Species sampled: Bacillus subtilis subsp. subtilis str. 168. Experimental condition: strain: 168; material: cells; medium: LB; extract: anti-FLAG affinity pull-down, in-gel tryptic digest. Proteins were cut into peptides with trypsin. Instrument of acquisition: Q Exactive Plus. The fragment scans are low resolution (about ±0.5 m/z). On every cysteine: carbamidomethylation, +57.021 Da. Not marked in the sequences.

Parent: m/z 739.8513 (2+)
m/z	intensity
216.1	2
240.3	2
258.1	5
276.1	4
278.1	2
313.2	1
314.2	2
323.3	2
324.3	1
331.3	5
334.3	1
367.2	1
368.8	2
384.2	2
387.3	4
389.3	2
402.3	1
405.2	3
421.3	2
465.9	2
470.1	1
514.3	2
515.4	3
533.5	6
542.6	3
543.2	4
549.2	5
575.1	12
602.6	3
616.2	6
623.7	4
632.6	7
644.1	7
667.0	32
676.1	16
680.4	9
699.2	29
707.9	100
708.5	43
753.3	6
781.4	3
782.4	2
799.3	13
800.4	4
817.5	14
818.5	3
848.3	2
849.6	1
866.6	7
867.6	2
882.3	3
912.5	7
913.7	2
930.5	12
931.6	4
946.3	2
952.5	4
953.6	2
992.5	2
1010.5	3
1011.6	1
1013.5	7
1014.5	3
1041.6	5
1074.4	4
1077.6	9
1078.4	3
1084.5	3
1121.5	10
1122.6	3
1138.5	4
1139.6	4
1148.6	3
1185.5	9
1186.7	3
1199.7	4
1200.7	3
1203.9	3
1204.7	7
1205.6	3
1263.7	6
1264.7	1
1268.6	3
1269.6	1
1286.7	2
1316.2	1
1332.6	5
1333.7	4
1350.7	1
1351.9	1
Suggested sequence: SQDAFLHM[Oxidation]KEEK [99%]
Modified residues: oxidation on M8 | Molecular formula: C63H99N17O22S | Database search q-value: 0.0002 | From protein: Quinol oxidase subunit 1 (qoxB, P34956) | Location: 557-568 | Species: Bacillus subtilis | Observed mass: 1477.688 Da
Marked peaks:
m/z 216.1: b2
m/z 258.1: y2-H2O
m/z 276.1: y2
m/z 313.2: b3-H2O
m/z 314.2: b3-NH3
m/z 331.3: b3
m/z 384.2: b4-H2O
m/z 387.3: y3-H2O
m/z 405.2: y3
m/z 515.4: y4-H2O
m/z 549.2: b5
m/z 575.1: y9++
m/z 667.0: b11++
m/z 680.4: y5
m/z 781.4: b7-H2O
m/z 799.3: b7
m/z 817.5: y6
m/z 818.5: y6 isotope
m/z 912.5: y7-H2O
m/z 913.7: y7-H2O isotope
m/z 930.5: y7
m/z 931.6: y7 isotope
m/z 946.3: b8
m/z 1077.6: y8
m/z 1148.6: y9
m/z 1185.5: b10-H2O
m/z 1263.7: y10
m/z 1264.7: y10 isotope
m/z 1332.6: b11
m/z 1333.7: b11 isotope